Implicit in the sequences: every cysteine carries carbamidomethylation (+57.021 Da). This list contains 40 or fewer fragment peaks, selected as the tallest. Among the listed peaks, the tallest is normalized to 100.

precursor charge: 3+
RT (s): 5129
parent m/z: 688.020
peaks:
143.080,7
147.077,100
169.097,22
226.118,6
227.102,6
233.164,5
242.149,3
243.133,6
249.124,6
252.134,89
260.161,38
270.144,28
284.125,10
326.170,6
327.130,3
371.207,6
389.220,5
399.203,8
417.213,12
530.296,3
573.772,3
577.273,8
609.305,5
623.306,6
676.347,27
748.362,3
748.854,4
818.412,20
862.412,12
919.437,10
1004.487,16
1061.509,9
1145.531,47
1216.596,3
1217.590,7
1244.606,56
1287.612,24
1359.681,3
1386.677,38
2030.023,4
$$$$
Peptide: AAPDNLHVWGPEVPATFLQ - 90%
Modifications: none
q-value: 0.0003
From protein: VOC domain-containing protein (SMACR_03010, A0A8S8ZFN0)
Taxon: Sordaria macrospora
Measured neutral mass: 2061.038 Da
Residues the ladder does not order: P3-V8, P11-E12, P14-F17
Peaks accounted for: 143.08 = b2; 147.08 = y1; 242.15 = y2-H2O; 243.13 = y2-NH3; 252.13 = PAT-H2O internal; 260.16 = y2; 270.14 = PAT internal; 284.13 = APD internal; 326.17 = PEV internal; 327.13 = PDN internal; 417.21 = PATF internal; 530.30 = PATFL internal; 577.27 = PDNLH internal; 818.41 = b8; 1004.49 = b9; 1061.51 = b10; 1287.61 = b12; 1386.68 = b13

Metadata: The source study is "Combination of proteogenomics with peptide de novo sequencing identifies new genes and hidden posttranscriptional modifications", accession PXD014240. Species: Sordaria macrospora. Mycelium ground in liquid nitrogen, buffer extraction, ethanol precipitation, trypsin or GluC digestion; fractionated peptides on Ultimate 3000 nanoLC with Q Exactive HF, or unfractionated on Orbitrap Fusion Lumos for label-free quantification and PRM; PEAKS searches. Experimental condition: strain: R19027 (wild type); genotype: wild type; genome: PRJNA391581; material: mycelium; time: 7 days; medium: BMM liquid medium; method: trypsin digestion, pH 8. Proteins were digested with trypsin.